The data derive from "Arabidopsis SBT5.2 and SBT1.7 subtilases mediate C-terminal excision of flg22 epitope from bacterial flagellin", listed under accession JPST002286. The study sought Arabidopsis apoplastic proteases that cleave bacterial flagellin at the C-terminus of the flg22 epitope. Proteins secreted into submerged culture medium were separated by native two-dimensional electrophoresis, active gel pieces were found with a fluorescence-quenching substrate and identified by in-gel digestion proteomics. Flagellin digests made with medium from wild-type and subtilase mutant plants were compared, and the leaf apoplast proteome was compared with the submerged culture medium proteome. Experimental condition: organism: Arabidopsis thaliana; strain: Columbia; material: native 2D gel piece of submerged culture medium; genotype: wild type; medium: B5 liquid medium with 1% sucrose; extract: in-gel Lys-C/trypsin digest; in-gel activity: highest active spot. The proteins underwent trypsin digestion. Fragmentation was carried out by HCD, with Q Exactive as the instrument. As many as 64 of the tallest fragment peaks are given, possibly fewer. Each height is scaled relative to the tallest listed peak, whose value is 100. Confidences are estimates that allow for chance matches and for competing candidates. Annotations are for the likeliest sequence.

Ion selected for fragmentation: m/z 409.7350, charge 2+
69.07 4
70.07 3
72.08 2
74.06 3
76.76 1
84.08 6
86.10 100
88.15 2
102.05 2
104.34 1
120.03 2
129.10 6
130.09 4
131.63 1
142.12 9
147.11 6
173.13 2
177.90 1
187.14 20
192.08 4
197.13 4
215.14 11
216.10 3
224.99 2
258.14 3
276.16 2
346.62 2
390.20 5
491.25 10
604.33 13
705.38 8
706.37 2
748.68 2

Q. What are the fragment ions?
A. 147.11 (y1), 276.16 (y2), 390.20 (y3), 491.25 (y4), 604.33 (y5), 705.38 (y6), 215.14 (b2), 129.10 (y1-H2O), 130.09 (y1-NH3), 258.14 (y2-H2O), 197.13 (b2-H2O), 187.14 (a2), 216.10 (internal TN), 74.06 (immonium T), 84.08 (immonium K-NH3), 86.10 (immonium L/I), 102.05 (immonium E)

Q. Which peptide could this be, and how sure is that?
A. ITITNEK
Est. probability: 99%

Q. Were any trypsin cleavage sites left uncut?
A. Zero missed sites.

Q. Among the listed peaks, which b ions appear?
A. b2.

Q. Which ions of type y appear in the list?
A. y1, y2, y3, y4, y5 and y6.